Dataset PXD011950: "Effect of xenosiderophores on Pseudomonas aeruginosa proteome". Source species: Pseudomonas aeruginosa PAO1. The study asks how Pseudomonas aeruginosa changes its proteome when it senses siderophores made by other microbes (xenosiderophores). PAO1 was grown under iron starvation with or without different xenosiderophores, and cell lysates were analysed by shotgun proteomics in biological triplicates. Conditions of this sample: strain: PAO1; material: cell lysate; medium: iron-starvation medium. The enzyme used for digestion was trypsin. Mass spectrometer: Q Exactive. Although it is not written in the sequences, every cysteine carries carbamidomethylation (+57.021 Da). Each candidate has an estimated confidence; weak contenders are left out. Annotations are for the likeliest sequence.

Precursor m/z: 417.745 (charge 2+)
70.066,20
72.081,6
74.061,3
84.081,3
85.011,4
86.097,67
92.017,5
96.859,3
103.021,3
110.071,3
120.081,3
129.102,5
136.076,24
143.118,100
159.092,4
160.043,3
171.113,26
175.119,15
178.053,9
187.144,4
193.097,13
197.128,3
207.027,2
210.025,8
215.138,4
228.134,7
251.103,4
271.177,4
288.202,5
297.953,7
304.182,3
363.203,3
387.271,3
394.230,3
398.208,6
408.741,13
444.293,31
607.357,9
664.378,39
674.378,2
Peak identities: 175.119 = y1; 288.202 = y2; 387.271 = y3; 444.293 = y4; 607.357 = y5; 304.182 = y5(2+); 664.378 = y6; 171.113 = b2; 228.134 = b3; 271.177 = y2-NH3; 143.118 = a2; 408.741 = precursor-H2O(2+); 72.081 = Imm-V; 86.097 = Imm-L/I; 136.076 = Imm-Y
Call: GLGYGVLR (confident)
Modifications: none
Molecular formula: C38H63N11O10
Monoisotopic mass: 833.4759 Da
Cleavages seen: 6 of 7
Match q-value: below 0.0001
Protein: PvdL (pvdL, Q9I157)
Protein positions: 3105-3112
Species: Pseudomonas aeruginosa
Order not shown by the fragments: G1-L2